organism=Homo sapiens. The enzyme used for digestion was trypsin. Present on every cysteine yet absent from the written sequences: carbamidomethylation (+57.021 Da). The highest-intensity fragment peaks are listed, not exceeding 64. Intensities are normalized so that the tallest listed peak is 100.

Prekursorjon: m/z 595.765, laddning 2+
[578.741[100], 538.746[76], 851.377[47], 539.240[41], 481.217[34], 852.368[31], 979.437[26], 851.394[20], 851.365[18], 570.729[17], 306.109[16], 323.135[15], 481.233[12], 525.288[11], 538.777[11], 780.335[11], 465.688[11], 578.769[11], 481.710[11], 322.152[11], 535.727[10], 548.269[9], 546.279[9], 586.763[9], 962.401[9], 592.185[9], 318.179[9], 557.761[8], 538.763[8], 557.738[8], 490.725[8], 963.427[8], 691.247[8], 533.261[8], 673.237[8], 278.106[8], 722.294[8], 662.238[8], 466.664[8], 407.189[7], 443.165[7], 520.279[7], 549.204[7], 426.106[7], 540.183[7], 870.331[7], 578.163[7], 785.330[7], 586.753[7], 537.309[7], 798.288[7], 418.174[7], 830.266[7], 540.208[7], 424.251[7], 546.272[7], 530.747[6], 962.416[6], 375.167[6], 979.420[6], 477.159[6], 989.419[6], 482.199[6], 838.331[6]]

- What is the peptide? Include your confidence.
  * NPQAY[Phospho]LNYK, probability 95%

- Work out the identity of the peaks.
  538.746 y_8(2+), 979.437 y_7, 851.365 y_6, 323.135 b_3-NH3, 780.335 y_5, 481.710 y_7-NH3(2+), 322.152 b_3-H2O, 586.763 prec-H2O(2+), 962.401 y_7-NH3, 407.189 y_3-NH3, 520.279 y_4-NH3, 537.309 y_4

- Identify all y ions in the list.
  y4, y5, y6, y7 and y8.